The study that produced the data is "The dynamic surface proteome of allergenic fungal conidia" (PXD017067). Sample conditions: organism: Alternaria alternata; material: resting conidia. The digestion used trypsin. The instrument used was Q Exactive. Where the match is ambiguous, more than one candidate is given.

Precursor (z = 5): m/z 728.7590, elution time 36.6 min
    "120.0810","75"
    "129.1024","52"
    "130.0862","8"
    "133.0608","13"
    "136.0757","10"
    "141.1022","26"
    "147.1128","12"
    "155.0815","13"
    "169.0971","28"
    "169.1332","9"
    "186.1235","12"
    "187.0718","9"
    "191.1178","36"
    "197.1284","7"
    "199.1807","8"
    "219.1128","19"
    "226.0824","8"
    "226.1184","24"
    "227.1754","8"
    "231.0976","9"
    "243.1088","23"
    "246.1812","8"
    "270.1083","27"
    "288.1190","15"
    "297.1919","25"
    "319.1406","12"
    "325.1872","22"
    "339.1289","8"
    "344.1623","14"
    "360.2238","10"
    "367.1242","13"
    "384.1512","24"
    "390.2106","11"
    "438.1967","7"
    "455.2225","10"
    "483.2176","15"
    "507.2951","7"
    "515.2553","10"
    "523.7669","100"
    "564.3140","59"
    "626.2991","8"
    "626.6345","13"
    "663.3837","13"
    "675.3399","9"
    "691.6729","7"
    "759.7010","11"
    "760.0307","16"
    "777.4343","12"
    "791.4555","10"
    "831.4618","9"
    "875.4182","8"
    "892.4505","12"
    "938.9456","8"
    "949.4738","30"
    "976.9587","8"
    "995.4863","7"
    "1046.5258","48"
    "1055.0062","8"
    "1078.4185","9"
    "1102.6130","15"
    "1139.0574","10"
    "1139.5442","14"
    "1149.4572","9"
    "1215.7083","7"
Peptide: FAPAGVTTEVKSVEM[+15.9949]HHEQLTEGVPGDNVGFNVK 0.85; or something else 0.15
Mass error: -2.4 ppm
Explained intensity: 67%
Bonds covered: 10 of 33
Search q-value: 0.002
Measured neutral mass: 3638.759 Da
Termini: one end was not made by the enzyme
Residues the ladder does not order: F1-A2, P3-V24, D27-N28
Peak annotations: 523.7669 (y(10)^2+), 120.0810 (Imm-F), 564.3140 (y(5)), 129.1024 (y(1)-H2O), 1046.5258 (y(10)), 191.1178 (a(2)), 949.4738 (y(9)), 169.0971 (int(AP)), 270.1083 (int(PGD)), 141.1022 (int(AP-CO)), 384.1512 (int(PGDN)), 226.1184 (int(PAG)), 325.1872 (int(PAGV)), 219.1128 (b(2)), 483.2176 (int(PGDNV)), 288.1190 (int(TEG)), 663.3837 (y(6)), 155.0815 (int(PG)), 892.4505 (y(8)), 147.1128 (y(1)), 319.1406 (int(GFN)), 515.2553 (y(10)-NH3^2+), 360.2238 (y(3)), 187.0718 (int(EG)), 169.1332 (int(VP-CO)), 231.0976 (int(TE)), 246.1812 (y(2)), 130.0862 (y(1)-NH3), 875.4182 (y(8)-NH3), 197.1284 (int(VP)), 507.2951 (y(4))